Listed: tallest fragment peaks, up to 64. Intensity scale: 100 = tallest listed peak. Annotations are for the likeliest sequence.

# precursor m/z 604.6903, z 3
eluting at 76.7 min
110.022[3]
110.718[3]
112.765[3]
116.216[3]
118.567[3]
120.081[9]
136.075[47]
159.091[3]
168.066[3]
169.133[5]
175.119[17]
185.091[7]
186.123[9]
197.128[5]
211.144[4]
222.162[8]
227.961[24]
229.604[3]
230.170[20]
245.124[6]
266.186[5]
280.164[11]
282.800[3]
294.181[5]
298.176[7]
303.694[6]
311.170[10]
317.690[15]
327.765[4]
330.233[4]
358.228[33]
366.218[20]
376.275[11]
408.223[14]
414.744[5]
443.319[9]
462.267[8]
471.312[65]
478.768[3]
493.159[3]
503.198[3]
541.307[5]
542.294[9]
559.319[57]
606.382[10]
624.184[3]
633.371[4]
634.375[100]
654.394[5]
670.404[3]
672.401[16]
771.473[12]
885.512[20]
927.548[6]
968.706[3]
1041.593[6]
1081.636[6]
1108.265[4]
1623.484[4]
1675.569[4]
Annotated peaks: 136.075 [immonium Y], 169.133 [int. PV-28], 175.119 [y1], 185.091 [int. PS], 197.128 [int. PV], 211.144 [int. LP], 230.170 [whole tag], 245.124 [y2-17], 280.164 [y5^2+], 294.181 [int. PPV], 298.176 [int. LPS], 311.170 [int. PVN], 330.233 [a1], 358.228 [b1], 408.223 [int. PPVN], 443.319 [a2], 462.267 [y4], 471.312 [b2], 541.307 [y5-18], 542.294 [y5-17], 559.319 [y5], 606.382 [a3], 634.375 [b3], 654.394 [y6-18], 672.401 [y6], 771.473 [y7], 885.512 [y8], 927.548 [b6], 1041.593 [b7], 1081.636 [y10]
Rank 1: [+229.1629]-QIYPPVNVLPSLSR
How sure: 99%
Alternatives: none
Modified residues: a TMT 6/10/11-plex tag on the N-terminus
Calculated mass: 1811.0508 Da
Error: -1.0 ppm
Source protein: V-type proton ATPase subunit B (Vha55, P31409)
Location: 367-380
Precursor neutral mass: 1811.049 Da
Order taken from the database: P5-V6, S11-S13

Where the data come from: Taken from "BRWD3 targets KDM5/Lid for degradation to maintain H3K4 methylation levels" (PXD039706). The sample was taken from Drosophila melanogaster. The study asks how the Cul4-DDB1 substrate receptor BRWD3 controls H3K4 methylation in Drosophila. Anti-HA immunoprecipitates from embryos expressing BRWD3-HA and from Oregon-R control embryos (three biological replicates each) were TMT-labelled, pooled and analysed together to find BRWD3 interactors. Recorded for this sample: material: embryos; time: 18-24 h after egg laying; extract: anti-HA immunoprecipitation; mixed conditions: BRWD3-HA IP and Oregon-R control IP, 3 replicates each. Peptides were produced with trypsin as the protease. The measurements used Orbitrap Fusion as the mass spectrometer and HCD for fragmentation.